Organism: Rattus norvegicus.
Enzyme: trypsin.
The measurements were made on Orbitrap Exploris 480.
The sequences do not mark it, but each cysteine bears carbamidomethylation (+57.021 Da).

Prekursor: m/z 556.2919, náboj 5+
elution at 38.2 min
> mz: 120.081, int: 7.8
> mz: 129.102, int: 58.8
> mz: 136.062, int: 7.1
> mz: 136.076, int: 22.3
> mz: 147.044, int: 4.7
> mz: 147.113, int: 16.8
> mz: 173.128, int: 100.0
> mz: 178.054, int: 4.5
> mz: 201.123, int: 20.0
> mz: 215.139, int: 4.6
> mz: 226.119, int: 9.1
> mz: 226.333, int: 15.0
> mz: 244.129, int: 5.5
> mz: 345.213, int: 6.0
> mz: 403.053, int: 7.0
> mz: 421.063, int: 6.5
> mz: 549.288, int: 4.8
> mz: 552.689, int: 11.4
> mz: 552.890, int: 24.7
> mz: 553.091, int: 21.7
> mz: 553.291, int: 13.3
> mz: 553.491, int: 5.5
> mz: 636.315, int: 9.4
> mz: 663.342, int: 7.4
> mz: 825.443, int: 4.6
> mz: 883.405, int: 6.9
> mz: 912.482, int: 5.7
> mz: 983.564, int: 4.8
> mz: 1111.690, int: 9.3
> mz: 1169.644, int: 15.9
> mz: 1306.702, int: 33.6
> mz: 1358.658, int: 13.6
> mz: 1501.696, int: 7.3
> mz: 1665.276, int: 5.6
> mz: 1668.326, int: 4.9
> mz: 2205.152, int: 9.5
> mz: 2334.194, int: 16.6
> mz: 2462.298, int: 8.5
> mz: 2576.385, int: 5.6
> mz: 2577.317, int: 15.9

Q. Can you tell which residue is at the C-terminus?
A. It is lysine (K).

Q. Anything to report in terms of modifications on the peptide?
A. None to report.

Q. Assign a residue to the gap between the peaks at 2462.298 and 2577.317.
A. Gap 115.019: aspartate (D), residue mass 115.027.

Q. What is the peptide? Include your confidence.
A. SLDKEAIREDNSIHWERPQKPTK
Reliability: 0.99
Lower-ranked matches: none

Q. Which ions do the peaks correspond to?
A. y1-H2O+ = 129.10, y1+ = 147.11, a2+ = 173.13, b2+ = 201.12, int. PQ = 226.12, int. DK = 244.13, y3+ = 345.21, precursor-H2O^5 = 552.69, precursor-NH3^5 = 552.89, precursor-NH3^5 M+1 = 553.09, precursor-NH3^5 M+2 = 553.29, precursor-NH3^5 M+3 = 553.49, b11++ = 636.32, y8+ = 983.56, y9+ = 1169.64, y10+ = 1306.70, b12+ = 1358.66, y18+ = 2205.15, y19+ = 2334.19, y20+ = 2462.30, y21+ = 2577.32

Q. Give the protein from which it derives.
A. Murinoglobulin-1 (Mug1, Q03626), residues 1182 to 1204.

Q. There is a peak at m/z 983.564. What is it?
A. Identity of m/z 983.564: y8+ - the last 8 residues (ERPQKPTK), charge 1+.

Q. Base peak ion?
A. Peak m/z 173.128 -> a2+: the first 2 residues (SL), charge 1+, minus CO.

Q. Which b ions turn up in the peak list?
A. b2, b11 and b12.